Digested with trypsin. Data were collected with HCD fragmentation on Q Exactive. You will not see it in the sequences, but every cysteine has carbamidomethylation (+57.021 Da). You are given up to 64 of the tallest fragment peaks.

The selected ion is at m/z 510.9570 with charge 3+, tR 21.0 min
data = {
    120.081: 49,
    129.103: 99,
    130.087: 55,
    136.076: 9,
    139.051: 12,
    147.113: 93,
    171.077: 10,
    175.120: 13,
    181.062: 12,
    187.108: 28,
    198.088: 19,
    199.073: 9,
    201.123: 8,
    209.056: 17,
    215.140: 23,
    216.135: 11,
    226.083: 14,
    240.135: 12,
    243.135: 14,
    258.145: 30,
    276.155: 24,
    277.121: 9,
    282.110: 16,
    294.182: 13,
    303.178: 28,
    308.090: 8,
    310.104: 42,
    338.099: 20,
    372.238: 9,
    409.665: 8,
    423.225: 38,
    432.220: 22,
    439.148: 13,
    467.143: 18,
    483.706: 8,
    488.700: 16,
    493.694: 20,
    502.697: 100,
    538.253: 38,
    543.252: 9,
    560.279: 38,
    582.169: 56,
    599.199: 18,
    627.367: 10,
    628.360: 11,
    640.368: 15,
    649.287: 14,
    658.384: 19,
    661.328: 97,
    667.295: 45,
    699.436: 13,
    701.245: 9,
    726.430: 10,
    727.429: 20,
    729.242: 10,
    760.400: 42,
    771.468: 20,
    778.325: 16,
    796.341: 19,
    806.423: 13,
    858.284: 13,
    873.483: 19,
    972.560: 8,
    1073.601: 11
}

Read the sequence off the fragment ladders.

A neutral mass of 1529.849 Da follows from the precursor at m/z 510.9570 with charge 3+.

Start at 19.018 (water plus a proton) and follow the y series from the C-terminus:
y1 175.120: +156.102 = R
y2 303.178: +128.058 = Q
y3 432.220: +129.042 = E
y4 560.279: +128.059 = Q
y5 661.328: +101.049 = T
y6 760.400: +99.072 = V
y7 873.483: +113.083 = L/I
y8 972.560: +99.077 = V
y9 1073.601: +101.041 = T
The last y ion falls 457.26 short of MH+, which corresponds to a gap (residues unknown)

b ladder (N-terminus first), start = proton (1.007):
b2 243.135: +242.128 = a gap consistent with E + L/I, or K + N
b ion 658.384: +415.249 = a gap (residues unknown)
b ion 771.468: +113.084 = L/I

Given the precursor mass, the b ion at 243.135 and the y ion at 1073.601 break bonds that are 215.13 apart: a gap consistent with K + S

That gives <gap 242.128><gap 215.13>TVLVTQEQR; these steps do not settle the rest. Each L may be isoleucine.

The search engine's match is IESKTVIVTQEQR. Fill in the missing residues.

IE accounts for the 242.128 gap (calc. 242.127).
SK accounts for the 215.13 gap (calc. 215.127).
Calculated mass 1529.841 Da; observed 1529.849 Da.

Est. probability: 0.99
Peak annotations: 175.120: y1, 303.178: y2, 432.220: y3, 560.279: y4, 661.328: y5, 760.400: y6, 873.483: y7, 972.560: y8, 1073.601: y9, 243.135: b2, 658.384: b6, 771.468: b7, 543.252: y4-NH3, 640.368: b6-H2O, 215.140: a2